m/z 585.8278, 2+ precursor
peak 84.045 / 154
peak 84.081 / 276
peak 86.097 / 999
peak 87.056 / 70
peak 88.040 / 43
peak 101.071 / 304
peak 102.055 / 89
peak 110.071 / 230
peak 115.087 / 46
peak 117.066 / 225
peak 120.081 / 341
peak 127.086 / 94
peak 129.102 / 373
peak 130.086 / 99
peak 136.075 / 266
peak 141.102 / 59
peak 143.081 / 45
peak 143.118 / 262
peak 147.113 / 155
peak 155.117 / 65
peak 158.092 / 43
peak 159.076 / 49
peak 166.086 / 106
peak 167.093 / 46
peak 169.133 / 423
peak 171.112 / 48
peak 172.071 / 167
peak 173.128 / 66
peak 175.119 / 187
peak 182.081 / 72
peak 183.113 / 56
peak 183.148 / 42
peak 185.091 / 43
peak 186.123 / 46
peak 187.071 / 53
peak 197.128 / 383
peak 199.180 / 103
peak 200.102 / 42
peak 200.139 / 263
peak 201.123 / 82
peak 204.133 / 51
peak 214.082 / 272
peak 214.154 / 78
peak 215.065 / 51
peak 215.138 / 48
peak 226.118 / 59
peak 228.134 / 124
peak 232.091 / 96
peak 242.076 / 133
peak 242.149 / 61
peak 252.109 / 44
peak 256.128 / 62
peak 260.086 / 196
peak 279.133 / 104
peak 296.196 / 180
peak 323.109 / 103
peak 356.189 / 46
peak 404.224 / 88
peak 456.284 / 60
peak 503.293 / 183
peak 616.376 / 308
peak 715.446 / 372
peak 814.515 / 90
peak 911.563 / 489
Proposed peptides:
  (cam)-SDPVVIVSAAR 0.65
  SD(cam)PVVIVSAAR 0.05
  something else 0.30
Precursor neutral mass: 1169.641 Da
Peak assignments (top candidate):
peak 84.045 / 154 (?)
peak 84.081 / 276 (?)
peak 86.097 / 999 (imm(L/I))
peak 87.056 / 70 (?)
peak 88.040 / 43 (imm(D))
peak 101.071 / 304 (?)
peak 102.055 / 89 (?)
peak 110.071 / 230 (?)
peak 115.087 / 46 (?)
peak 117.066 / 225 (a1)
peak 120.081 / 341 (?)
peak 127.086 / 94 (?)
peak 129.102 / 373 (?)
peak 130.086 / 99 (?)
peak 136.075 / 266 (?)
peak 141.102 / 59 (?)
peak 143.081 / 45 (?)
peak 143.118 / 262 (?)
peak 147.113 / 155 (?)
peak 155.117 / 65 (?)
peak 158.092 / 43 (y1-NH3)
peak 159.076 / 49 (?)
peak 166.086 / 106 (?)
peak 167.093 / 46 (?)
peak 169.133 / 423 (?)
peak 171.112 / 48 (?)
peak 172.071 / 167 (?)
peak 173.128 / 66 (?)
peak 175.119 / 187 (y1)
peak 182.081 / 72 (?)
peak 183.113 / 56 (?)
peak 183.148 / 42 (?)
peak 185.091 / 43 (?)
peak 186.123 / 46 (?)
peak 187.071 / 53 (?)
peak 197.128 / 383 (?)
peak 199.180 / 103 (?)
peak 200.102 / 42 (?)
peak 200.139 / 263 (?)
peak 201.123 / 82 (?)
peak 204.133 / 51 (?)
peak 214.082 / 272 (?)
peak 214.154 / 78 (?)
peak 215.065 / 51 (?)
peak 215.138 / 48 (?)
peak 226.118 / 59 (?)
peak 228.134 / 124 (?)
peak 232.091 / 96 (a2)
peak 242.076 / 133 (b2-H2O)
peak 242.149 / 61 (?)
peak 252.109 / 44 (?)
peak 256.128 / 62 (?)
peak 260.086 / 196 (b2)
peak 279.133 / 104 (?)
peak 296.196 / 180 (internal PVV)
peak 323.109 / 103 (?)
peak 356.189 / 46 (?)
peak 404.224 / 88 (y4)
peak 456.284 / 60 (y9^2+)
peak 503.293 / 183 (y5)
peak 616.376 / 308 (y6)
peak 715.446 / 372 (y7)
peak 814.515 / 90 (y8)
peak 911.563 / 489 (y9)

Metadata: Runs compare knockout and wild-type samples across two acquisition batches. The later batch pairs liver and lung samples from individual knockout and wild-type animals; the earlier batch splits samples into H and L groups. Sample conditions: material: liver. Enzyme: trypsin. Fragment ions were generated by HCD.